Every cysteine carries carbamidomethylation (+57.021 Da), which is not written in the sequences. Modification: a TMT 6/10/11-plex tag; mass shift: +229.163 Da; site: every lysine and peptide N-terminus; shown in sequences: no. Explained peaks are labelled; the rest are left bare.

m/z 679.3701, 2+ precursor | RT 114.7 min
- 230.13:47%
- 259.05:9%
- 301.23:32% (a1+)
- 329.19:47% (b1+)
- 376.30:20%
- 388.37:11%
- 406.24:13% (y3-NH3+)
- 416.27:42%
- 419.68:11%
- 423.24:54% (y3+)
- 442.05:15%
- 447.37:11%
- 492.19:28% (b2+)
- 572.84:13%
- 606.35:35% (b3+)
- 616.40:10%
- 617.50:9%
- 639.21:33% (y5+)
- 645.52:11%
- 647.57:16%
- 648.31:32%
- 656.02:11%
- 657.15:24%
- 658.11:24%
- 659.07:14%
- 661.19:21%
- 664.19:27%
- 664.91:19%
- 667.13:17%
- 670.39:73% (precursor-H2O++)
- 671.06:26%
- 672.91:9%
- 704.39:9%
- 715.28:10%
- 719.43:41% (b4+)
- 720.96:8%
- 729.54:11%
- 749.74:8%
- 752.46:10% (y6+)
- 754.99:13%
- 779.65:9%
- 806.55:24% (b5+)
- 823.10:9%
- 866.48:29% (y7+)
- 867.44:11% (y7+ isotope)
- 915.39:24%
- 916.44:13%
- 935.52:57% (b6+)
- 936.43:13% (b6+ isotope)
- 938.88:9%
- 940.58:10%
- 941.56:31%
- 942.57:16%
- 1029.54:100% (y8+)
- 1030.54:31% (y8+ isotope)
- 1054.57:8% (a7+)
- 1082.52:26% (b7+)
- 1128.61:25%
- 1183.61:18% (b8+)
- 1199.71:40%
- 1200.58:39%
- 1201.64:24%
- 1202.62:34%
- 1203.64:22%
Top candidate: VYNISEFTR
Posterior probability: 99%
PTMs: only the fixed ones; Elemental formula: C59[13C]4H97N14[15N]O18; Theoretical neutral mass: 1356.7241 Da; Precursor mass error: +1.2 ppm; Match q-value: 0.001; Source protein: Acyl-CoA (8-3)-desaturase (FADS1, O60427); Observed mass: 1356.726 Da

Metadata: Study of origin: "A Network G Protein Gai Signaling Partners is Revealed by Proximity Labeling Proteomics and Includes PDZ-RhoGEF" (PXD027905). organism=Homo sapiens. The protease used was trypsin. MS/MS on Orbitrap Fusion, fragmentation by CID. Fragment m/z values are accurate only to about 0.5.